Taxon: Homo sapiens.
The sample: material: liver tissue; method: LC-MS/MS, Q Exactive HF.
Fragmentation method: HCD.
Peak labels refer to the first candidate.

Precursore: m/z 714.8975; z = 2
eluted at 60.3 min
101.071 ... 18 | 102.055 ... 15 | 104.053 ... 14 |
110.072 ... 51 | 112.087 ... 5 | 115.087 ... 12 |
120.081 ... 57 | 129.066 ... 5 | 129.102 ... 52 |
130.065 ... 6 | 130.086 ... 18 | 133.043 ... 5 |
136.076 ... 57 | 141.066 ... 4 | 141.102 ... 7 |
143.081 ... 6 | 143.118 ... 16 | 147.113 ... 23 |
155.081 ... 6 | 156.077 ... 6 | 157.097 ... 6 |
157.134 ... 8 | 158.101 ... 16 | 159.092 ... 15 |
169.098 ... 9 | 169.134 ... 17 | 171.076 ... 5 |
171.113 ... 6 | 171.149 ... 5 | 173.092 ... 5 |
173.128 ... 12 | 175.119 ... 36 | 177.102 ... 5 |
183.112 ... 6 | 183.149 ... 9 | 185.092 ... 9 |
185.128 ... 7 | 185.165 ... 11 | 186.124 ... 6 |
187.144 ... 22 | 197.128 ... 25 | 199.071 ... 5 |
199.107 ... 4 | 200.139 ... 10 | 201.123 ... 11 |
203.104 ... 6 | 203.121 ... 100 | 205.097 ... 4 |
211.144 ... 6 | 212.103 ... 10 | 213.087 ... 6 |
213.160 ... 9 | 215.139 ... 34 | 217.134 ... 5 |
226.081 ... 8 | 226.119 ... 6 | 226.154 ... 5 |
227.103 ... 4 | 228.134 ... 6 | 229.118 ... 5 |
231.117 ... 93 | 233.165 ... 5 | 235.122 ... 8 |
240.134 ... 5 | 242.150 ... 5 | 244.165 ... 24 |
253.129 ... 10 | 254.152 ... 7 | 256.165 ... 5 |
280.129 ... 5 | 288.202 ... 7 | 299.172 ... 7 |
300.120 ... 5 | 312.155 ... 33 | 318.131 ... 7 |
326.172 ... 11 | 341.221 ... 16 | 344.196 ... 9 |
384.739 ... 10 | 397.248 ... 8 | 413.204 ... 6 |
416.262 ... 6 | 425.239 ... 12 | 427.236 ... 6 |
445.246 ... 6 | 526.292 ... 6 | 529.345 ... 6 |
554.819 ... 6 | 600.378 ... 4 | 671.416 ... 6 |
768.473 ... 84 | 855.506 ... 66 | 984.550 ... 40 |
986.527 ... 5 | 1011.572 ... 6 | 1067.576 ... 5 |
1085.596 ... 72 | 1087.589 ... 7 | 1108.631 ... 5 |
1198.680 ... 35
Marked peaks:
175.119,y1+ +R
288.202,y2+ +L
416.262,y3+ +Q
529.345,y4+ +L
600.378,y5+ +A
671.416,y6+ +A
768.473,y7+ +P
384.739,y7++
855.506,y8+ +S
984.550,y9+ +E
1085.596,y10+ +T
1198.680,y11+ +I
231.117,b2+ +MV
344.196,b3+ +I
445.246,b4+ +T
1067.576,y10-H2O+
427.236,b4-H2O+
203.121,a2+
240.134,int(PAA)
256.165,int(AAL)
300.120,int(TES-H2O)
318.131,int(TES)
101.071,immonium Q
102.055,immonium E
104.053,immonium M
112.087,immonium R-NH3
Best hit: MVITESPAALQLR 0.99
Formula: C62H109N17O19S
Source protein: Stomatin (STOM, P27105)
Location: 239-251
Species: Homo sapiens
Neutral mass: 1427.780 Da
Residues the ladder does not order: M1-V2